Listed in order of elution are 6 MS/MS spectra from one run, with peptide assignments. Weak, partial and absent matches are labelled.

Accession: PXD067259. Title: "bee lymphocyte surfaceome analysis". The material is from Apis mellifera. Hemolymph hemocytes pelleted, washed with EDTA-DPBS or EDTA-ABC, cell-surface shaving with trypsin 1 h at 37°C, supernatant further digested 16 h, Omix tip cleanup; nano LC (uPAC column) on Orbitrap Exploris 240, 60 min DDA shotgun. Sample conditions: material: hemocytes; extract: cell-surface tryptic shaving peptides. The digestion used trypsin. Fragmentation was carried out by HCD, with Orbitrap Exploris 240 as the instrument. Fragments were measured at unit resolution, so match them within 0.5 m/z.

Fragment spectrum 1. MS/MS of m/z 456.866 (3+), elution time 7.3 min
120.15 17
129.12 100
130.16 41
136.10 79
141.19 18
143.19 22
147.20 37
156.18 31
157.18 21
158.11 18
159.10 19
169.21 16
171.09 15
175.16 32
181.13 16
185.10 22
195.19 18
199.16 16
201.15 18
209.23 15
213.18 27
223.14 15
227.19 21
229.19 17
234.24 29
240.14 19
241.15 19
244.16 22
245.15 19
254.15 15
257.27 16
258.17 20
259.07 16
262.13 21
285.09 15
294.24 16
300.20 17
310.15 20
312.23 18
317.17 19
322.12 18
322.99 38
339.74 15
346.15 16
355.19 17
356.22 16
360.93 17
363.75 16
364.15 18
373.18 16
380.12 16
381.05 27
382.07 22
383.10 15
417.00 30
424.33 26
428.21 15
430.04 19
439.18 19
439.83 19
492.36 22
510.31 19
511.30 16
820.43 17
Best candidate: KEDEEDIEM(+15.99)SK, 90%
Chemical formula: C54H89N13O26S
Fragment ions:
129.12	y_1-H2O
147.20	y_1
234.24	y_2
381.05	y_3
258.17	b_2
240.14	b_2-H2O
510.31	y_4
312.23	y_5++
355.19	b_3-H2O
373.18	b_3

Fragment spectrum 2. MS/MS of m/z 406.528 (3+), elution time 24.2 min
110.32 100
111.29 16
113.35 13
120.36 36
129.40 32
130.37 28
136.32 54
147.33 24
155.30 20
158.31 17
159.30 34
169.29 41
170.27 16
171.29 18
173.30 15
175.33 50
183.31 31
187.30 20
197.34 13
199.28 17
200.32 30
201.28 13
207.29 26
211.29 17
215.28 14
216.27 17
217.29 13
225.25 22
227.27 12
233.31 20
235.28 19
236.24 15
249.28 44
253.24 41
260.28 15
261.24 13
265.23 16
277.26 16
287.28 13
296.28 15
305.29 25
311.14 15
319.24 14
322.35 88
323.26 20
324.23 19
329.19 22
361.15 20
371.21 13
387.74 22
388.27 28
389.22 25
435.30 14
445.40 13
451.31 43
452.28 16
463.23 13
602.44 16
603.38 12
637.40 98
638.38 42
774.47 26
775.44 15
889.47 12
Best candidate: TNLDHWEFR, 95%
Chemical formula: C55H76N16O16
Fragment ions:
110.32	immonium H
637.40	y_4
322.35	y_2
175.33	y_1
451.31	y_3
638.38	y_4 iso1
120.36	immonium F
159.30	immonium W
774.47	y_5
305.29	y_2-NH3
387.74	y_5++
329.19	b_3
216.27	b_2
452.28	y_3 iso1
775.44	y_5 iso1
319.24	y_4++
445.40	y_6++
889.47	y_6

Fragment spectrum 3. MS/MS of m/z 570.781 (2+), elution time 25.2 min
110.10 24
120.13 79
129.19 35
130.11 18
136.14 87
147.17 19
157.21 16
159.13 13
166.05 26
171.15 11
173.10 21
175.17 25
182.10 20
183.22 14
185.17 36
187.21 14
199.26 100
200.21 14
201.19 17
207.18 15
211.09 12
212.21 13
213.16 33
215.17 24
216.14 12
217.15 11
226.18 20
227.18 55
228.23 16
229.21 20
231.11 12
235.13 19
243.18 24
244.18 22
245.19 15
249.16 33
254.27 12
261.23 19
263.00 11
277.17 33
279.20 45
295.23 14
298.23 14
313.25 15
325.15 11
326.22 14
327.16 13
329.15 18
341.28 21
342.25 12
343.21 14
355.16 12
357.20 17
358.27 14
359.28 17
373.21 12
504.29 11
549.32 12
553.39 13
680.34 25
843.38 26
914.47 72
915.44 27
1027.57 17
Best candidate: ILAYMNMER, 95%
Chemical formula: C49H81N13O14S2
Fragment ions:
199.26	a_2
136.14	immonium Y
914.47	y_7
227.18	b_2
915.44	y_7 iso1
843.38	y_6
680.34	y_5
175.17	y_1
1027.57	y_8
157.21	y_1-H2O
298.23	b_3
549.32	y_4

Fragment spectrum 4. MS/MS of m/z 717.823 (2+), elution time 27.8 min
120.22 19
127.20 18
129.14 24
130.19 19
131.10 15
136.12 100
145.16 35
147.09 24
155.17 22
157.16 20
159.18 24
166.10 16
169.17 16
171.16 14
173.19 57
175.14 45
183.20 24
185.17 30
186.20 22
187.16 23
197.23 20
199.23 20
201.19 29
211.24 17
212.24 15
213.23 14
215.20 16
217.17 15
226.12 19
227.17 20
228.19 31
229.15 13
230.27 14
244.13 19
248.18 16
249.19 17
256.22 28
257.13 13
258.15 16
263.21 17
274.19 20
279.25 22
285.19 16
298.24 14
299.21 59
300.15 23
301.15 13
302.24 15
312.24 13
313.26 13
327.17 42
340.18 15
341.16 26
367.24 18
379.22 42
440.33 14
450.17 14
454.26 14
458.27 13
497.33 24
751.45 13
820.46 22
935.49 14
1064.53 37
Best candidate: YYEDIGPFSDTK, 55%
Fragment ions:
299.21	a_2
327.17	b_2
147.09	y_1
129.14	y_1-H2O
120.22	immonium F
248.18	y_2
450.17	y_4
751.45	y_7

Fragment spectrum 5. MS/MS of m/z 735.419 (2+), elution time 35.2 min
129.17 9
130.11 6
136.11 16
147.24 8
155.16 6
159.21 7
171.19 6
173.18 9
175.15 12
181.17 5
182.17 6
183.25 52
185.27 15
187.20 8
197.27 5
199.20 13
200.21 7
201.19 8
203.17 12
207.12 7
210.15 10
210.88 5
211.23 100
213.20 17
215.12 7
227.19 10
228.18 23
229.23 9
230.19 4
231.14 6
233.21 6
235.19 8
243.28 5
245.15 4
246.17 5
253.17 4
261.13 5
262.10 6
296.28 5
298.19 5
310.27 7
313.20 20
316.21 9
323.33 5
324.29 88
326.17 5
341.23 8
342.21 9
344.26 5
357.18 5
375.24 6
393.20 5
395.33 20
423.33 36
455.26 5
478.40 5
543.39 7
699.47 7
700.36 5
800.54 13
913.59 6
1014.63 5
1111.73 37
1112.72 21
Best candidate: ASSIPTLTGVGTPIR, 90%
Chemical formula: C64H112N18O21
Fragment ions:
1111.73	y_11
228.18	b_3-H2O
1112.72	y_11 iso1
800.54	y_8
175.15	y_1
341.23	b_4-H2O
159.21	b_2
543.39	y_5
699.47	y_7
913.59	y_9
246.17	b_3
1014.63	y_10

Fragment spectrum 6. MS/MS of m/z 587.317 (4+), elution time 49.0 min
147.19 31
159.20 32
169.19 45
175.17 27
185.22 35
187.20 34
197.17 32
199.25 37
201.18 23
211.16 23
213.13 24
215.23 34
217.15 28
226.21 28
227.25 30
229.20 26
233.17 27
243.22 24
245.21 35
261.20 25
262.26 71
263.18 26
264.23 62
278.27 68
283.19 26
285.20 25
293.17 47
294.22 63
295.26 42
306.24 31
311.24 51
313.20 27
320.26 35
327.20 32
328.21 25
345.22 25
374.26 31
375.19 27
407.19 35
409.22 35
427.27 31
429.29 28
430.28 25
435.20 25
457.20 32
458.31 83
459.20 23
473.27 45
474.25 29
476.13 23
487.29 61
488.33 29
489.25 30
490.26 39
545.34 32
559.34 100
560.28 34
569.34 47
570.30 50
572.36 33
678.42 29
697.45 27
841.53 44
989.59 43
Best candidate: no peptide assigned